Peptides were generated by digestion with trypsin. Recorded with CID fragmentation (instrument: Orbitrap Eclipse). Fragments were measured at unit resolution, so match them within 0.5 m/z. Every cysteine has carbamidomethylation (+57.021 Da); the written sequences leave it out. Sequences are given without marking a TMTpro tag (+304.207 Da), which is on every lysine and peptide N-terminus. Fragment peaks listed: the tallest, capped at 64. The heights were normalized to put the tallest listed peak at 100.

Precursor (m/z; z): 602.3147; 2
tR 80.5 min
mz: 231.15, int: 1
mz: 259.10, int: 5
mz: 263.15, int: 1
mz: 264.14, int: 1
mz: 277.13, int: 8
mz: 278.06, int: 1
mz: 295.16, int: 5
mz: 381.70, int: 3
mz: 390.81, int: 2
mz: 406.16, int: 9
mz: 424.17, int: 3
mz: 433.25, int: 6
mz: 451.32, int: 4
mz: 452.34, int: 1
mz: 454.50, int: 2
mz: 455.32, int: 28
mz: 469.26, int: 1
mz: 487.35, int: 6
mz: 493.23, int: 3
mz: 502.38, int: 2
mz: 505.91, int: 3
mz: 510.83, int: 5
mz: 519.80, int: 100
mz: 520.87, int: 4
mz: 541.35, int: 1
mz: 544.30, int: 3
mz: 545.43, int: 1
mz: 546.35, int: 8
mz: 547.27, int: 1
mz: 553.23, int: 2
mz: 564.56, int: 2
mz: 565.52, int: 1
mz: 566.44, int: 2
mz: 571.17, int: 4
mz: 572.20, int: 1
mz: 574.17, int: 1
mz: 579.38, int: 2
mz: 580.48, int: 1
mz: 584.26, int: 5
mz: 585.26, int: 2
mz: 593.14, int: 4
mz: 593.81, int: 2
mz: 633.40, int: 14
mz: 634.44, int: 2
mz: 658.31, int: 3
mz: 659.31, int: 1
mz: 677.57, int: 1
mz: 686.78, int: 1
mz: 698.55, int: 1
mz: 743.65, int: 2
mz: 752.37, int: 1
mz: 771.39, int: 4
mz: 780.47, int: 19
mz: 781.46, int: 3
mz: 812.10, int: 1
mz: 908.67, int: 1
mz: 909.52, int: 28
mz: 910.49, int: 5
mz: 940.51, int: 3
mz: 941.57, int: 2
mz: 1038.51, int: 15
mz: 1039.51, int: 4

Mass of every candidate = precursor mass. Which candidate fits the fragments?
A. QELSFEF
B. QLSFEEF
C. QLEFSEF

B, sequence QLSFEEF.

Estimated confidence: 0.99
Ion assignments:
277.13,y_2-H2O
295.16,y_2
406.16,y_3-H2O
424.17,y_3
433.25,b_1
546.35,b_2
547.27,b_2 isotope
571.17,y_4
572.20,y_4 isotope
633.40,b_3
634.44,b_3 isotope
658.31,y_5
659.31,y_5 isotope
771.39,y_6
780.47,b_4
781.46,b_4 isotope
909.52,b_5
910.49,b_5 isotope
1038.51,b_6
1039.51,b_6 isotope